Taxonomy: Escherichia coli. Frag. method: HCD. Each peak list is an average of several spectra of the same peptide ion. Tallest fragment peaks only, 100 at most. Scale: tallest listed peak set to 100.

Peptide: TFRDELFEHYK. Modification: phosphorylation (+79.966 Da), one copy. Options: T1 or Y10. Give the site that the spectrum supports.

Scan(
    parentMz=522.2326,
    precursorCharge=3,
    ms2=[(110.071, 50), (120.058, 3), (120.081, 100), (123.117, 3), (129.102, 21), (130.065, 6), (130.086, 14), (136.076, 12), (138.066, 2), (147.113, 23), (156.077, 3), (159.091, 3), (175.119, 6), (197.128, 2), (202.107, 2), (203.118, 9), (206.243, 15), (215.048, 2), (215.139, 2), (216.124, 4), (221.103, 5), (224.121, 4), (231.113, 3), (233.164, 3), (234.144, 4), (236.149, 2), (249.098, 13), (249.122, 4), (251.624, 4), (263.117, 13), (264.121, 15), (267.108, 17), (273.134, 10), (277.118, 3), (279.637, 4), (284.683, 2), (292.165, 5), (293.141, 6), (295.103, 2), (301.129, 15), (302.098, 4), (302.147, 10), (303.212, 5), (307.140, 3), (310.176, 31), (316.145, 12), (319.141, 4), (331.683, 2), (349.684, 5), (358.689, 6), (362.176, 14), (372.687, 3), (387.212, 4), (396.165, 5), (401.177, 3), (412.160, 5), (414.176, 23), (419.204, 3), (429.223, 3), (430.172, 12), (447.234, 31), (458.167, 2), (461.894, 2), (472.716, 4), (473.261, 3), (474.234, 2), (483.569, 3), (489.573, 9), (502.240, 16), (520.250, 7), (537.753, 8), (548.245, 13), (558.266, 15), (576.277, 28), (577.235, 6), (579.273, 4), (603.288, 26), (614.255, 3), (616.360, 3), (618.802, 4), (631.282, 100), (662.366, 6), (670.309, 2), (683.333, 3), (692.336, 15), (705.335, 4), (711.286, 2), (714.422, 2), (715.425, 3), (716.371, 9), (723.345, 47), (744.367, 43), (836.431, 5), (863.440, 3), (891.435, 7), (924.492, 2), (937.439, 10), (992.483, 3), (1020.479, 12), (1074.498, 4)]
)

The modified residue is T1: T[+79.9663]FRDELFEHYK. Fits T1, not Y10: y2 at 310.176, y3 at 447.234 and y4 at 576.277.

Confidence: high, 99%
Fragment assignments:
110.07  Imm-H
120.08  Imm-F
129.10  y1-H2O
130.09  y1-NH3
136.08  Imm-Y
147.11  y1
224.12  y3++
231.11  b2-H3PO4
249.10  int EH-H2O
249.12  int FE-CO
251.62  b4-H3PO4++
267.11  int EH
273.13  int HY-CO
277.12  int FE
279.64  y4-H2O++
292.17  y2-H2O
301.13  int HY
310.18  y2
316.15  b5-H3PO4++
362.18  y5++
372.69  b6-H3PO4++
387.21  b3-H3PO4
396.17  int FEH-H2O
401.18  int RDE
412.16  int EHY-H2O
414.18  int FEH
419.20  int FRD
429.22  y3-H2O
430.17  int EHY
447.23  y3
461.89  y10+++
474.23  y7-H2O++
489.57  prec-H3PO4+++
502.24  b4-H3PO4
548.25  int FRDE
558.27  y4-H2O
576.28  y4
577.24  int FEHY
579.27  b9-H3PO4++
618.80  y9++
631.28  b5-H3PO4
683.33  y10-H2O++
692.34  y10++
705.34  y5-H2O
723.35  y5
744.37  b6-H3PO4
836.43  y6
891.44  b7-H3PO4
1020.48  b8-H3PO4